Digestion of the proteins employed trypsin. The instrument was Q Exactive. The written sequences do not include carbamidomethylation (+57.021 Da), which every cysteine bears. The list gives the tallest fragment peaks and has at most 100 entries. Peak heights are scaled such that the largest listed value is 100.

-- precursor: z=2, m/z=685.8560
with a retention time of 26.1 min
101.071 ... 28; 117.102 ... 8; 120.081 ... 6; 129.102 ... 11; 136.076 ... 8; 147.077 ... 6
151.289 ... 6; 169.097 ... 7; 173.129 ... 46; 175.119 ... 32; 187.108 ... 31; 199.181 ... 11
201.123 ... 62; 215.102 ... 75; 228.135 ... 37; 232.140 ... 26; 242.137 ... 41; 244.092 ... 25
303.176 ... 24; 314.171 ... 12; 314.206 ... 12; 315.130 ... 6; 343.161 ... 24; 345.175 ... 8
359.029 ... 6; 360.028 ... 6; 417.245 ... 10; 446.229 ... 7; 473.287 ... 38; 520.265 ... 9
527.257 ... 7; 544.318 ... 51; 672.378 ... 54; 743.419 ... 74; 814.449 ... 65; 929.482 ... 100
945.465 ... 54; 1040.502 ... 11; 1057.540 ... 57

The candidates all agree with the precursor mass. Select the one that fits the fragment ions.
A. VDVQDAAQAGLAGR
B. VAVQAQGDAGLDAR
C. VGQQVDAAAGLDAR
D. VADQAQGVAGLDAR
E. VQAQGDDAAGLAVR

A

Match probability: 99%
Ions assigned:
101.071	immonium Q
175.119	y1
187.108	a2
215.102	b2
228.135	VQ internal
232.140	y2
244.092	QD internal
303.176	y3
314.171	b3
315.130	QDA internal
343.161	DVQ internal
473.287	y5
520.265	y11-H2O++
544.318	y6
672.378	y7
743.419	y8
814.449	y9
929.482	y10
1040.502	y11-NH3
1057.540	y11